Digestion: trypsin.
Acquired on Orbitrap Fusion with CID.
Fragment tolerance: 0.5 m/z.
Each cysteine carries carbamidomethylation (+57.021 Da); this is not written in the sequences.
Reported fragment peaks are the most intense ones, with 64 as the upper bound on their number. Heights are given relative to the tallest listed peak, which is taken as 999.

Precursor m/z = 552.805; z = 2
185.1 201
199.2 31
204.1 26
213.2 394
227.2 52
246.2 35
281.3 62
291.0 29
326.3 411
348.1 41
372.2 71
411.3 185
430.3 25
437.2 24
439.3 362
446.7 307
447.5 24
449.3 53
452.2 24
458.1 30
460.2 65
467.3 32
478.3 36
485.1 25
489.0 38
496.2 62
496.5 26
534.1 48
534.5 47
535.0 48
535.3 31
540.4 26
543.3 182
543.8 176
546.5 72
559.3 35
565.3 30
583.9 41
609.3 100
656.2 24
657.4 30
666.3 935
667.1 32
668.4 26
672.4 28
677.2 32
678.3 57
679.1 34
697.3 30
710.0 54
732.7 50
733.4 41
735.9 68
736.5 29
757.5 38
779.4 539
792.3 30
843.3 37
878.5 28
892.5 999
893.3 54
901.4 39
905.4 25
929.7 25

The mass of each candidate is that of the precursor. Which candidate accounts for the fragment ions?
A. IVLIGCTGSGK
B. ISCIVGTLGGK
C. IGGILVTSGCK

A. The matched b and y ions number 16 for A, 3 for B and 4 for C.

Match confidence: 99%
Peak labels: y2 +GK (204.1) | y4 +GS (348.1) | y5 +T (449.3) | y6 +C (609.3) | y7 +G (666.3) | y8 +I (779.4) | y9 +L (892.5) | y9++ (446.7) | b2 +IV (213.2) | b3 +L (326.3) | b4 +I (439.3) | b7 +GCT (757.5) | b9 +GS (901.4) | b5-H2O (478.3) | a2 (185.1) | a4 (411.3) | p-H2O++ (543.3) | y9 13C (893.3)